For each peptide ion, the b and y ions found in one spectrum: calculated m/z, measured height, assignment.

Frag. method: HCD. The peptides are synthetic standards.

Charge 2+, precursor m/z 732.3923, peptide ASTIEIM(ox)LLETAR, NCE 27
159.076	35	b2
175.119	103	y1
246.156	116	y2
260.124	243	b3
347.204	322	y3
373.208	152	b4
425.229	27	y7 2+
476.246	653	y4
481.771	120	y8 2+
502.251	205	b5
546.292	38	y9 2+
589.330	431	y5
602.834	111	y10 2+
615.335	68	b6
653.358	57	y11 2+
696.874	9	y12 2+
702.414	432	y6
762.370	66	b7
849.450	770	y7
875.454	57	b8
962.534	707	y8
988.538	27	b9
1091.577	999	y9
1117.581	9	b10
1204.661	147	y10
1305.708	36	y11

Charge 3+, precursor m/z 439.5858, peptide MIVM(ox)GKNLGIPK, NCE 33
147.113	193	y1
244.166	999	y2
245.132	114	b2
344.200	14	b3
357.250	18	y3
385.250	24	y7 2+
413.761	24	y8 2+
414.271	64	y4
487.279	179	y9 2+
527.355	42	y5
536.813	191	y10 2+
593.355	74	y11 2+
641.398	54	y6
769.493	13	y7
790.395	10	b7
826.515	135	y8
960.501	13	b9
973.550	45	y9

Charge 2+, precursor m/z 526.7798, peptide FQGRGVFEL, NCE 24
132.102	322	y1
261.145	177	y2
276.134	435	b2
323.177	37	b6 2+
333.156	16	b3
396.711	98	b7 2+
408.213	138	y3
453.246	81	y8 2+
461.233	986	b8 2+
489.257	47	b4
546.278	17	b5
564.303	14	y5
645.347	489	b6
720.404	20	y6
777.425	999	y7
792.415	821	b7
905.484	117	y8
921.458	714	b8

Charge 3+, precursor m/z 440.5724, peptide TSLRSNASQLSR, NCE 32
175.119	366	y1
188.121	21	y3 2+
189.087	147	b2
252.150	22	y4 2+
262.151	493	y2
295.666	17	y5 2+
330.177	63	b6 2+
365.696	98	b7 2+
375.235	999	y3
409.212	48	b8 2+
458.272	85	b4
503.294	949	y4
509.773	92	y9 2+
545.304	53	b5
566.315	675	y10 2+
573.299	123	b11 2+
590.326	669	y5
609.831	813	y11 2+
659.347	433	b6
661.363	134	y6
730.384	344	b7
775.406	38	y7
817.416	110	b8
862.438	59	y8
945.475	53	b9

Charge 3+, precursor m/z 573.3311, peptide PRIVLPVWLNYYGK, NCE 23
147.113	17	y1
204.134	49	y2
233.660	7	b4 2+
290.202	55	b5 2+
338.729	999	b6 2+
367.198	47	y3
379.198	67	y6 2+
388.263	186	b7 2+
466.314	55	b4
472.237	385	y7 2+
481.303	303	b8 2+
530.261	78	y4
537.845	120	b9 2+
570.298	190	y9 2+
579.398	391	b5
594.866	38	b10 2+
626.840	9	y10 2+
644.304	399	y5
676.398	40	b11 2+
757.388	335	y6
757.930	14	b12 2+
775.519	510	b7
786.440	7	b13 2+
943.467	400	y7
961.598	100	b8
1042.536	32	y8
1139.588	22	y9